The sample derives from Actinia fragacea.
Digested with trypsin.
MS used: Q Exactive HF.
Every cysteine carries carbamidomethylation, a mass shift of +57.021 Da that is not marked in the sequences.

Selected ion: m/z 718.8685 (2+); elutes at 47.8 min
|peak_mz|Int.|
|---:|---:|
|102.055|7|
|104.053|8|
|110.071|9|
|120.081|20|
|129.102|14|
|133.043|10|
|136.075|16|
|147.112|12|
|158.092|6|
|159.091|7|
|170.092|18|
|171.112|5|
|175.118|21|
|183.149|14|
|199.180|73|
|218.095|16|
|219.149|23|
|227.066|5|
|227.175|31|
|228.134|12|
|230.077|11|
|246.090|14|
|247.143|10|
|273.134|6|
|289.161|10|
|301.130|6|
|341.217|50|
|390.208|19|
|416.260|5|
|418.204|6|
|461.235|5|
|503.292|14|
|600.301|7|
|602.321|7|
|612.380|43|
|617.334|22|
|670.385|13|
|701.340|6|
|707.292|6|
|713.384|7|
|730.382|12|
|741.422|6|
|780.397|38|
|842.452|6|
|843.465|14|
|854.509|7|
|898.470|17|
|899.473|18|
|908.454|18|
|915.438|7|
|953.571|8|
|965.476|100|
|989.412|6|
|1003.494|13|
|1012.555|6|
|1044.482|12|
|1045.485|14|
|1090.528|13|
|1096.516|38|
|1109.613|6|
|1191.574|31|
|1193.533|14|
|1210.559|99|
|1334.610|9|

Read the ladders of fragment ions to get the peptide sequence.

Precursor at m/z 718.8685 and 2+, hence neutral mass 1435.722 Da.

Reading the y ions from the C-terminus, with water plus a proton (19.018) as the start:
y1 175.118: +156.100 = R
y2 289.161: +114.043 = N
y3 390.208: +101.047 = T
y4 503.292: +113.084 = L/I
y5 617.334: +114.042 = N
y6 780.397: +163.063 = Y
y7 908.454: +128.057 = Q
y8 965.476: +57.022 = G
y9 1096.516: +131.040 = M
y10 1210.559: +114.043 = N
Subtract the last y ion from the whole peptide (MH+): 226.17 = a mass that would fit L/I + L/I

Series: b; read from: N-terminus; start: a proton (1.007):
b2 227.175: +226.168 = a mass that would fit L/I + L/I
b3 341.217: +114.042 = N

Reading, N- to C-terminus: [226.168 Da]NMGQYNLTNR (unresolved stretches are given as masses). Read L as L or I.

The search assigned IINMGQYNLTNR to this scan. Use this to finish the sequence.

Gap 226.168 -> II (226.168)
Whole peptide: calculated 1435.724 Da, measured 1435.722.

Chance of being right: 0.99
Annotated peaks: 104.053 imm. M | 136.075 imm. Y | 158.092 y1-NH3 | 175.118 y1 | 199.180 a2 | 218.095 internal NM-CO | 227.175 b2 | 228.134 internal IN | 246.090 internal NM | 289.161 y2 | 341.217 b3 | 390.208 y3 | 503.292 y4 | 617.334 y5 | 780.397 y6 | 908.454 y7 | 965.476 y8 | 1096.516 y9 | 1193.533 y10-NH3 | 1210.559 y10
Looks chimeric with: TPNGIVLAPAQLNK, charge 2, m/z 718.42; its peaks: 147.112 y1 | 670.385 y6 | 741.422 y7 | 854.509 y8 | 953.571 y9